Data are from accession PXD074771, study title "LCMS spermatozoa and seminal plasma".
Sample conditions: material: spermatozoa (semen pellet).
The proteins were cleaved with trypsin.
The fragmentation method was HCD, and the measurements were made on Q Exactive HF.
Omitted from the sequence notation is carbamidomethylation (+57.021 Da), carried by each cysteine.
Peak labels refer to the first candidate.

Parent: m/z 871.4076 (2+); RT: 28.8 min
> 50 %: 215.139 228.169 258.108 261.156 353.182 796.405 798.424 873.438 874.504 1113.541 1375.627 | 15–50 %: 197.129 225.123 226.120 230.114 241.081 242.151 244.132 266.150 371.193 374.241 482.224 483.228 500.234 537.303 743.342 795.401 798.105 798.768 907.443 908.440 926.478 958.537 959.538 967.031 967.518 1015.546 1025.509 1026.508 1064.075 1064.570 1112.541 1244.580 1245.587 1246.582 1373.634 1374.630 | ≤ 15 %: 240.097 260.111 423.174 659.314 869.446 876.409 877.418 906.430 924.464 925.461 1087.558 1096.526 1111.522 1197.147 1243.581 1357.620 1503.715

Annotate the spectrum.
mz,ion
215.139,a2
225.123,b2-H2O
244.132,y2-NH3
261.156,y2
353.182,b3-H2O
371.193,b3
374.241,y3
482.224,b4-H2O
500.234,b4
537.303,y4
795.401,y7
906.430,y8-NH3

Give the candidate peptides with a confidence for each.
ELQEMSTQGSNYINK, probability 98%

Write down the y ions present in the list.
y2, y3, y4 and y7.

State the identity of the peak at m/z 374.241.
The ion y3 gives the peak at m/z 374.241; it corresponds to the last 3 residues (INK), charge 1+.

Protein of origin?
Clusterin (CLU, Q29482), residues 29 to 43.

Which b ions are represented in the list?
b3 and b4.